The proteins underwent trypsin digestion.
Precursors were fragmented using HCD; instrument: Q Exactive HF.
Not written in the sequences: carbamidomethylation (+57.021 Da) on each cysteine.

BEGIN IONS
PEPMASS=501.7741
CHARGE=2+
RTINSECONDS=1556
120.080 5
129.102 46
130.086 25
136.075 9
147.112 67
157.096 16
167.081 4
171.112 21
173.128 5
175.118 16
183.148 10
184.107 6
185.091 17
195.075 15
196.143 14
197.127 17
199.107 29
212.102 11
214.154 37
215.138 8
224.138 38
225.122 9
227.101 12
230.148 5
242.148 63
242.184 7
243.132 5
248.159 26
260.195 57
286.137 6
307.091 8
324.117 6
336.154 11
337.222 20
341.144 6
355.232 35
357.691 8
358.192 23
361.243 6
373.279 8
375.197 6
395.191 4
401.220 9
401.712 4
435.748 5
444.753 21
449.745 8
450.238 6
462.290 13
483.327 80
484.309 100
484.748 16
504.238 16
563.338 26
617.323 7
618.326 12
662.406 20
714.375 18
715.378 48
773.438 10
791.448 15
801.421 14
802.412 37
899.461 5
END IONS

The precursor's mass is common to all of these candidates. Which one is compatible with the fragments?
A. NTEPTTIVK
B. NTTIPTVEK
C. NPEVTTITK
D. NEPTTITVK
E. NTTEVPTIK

Candidate C.

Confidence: almost certain, 99%
Peak assignments:
ion	m/z
y1+ +K	147.112
y2+ +T	248.159
y3+ +I	361.243
y4+ +T	462.290
y5+ +T	563.338
y6+ +V	662.406
y7+ +E	791.448
y8++ +P	444.753
b2+ +NP	212.102
b3+ +E	341.144
y1-H2O+	129.102
y1-NH3+	130.086
y2-H2O+	230.148
y7-H2O+	773.438
y8-H2O++	435.748
b2-NH3+	195.075
b3-NH3+	324.117
a2+	184.107
Probable co-eluting peptide: TPSPIEAER (2+, m/z 500.26): y1+ 175.118, b2+ 199.107, b3+ 286.137, y3+ 375.197, y4+ 504.238, y5+ 617.323, y6+ 714.375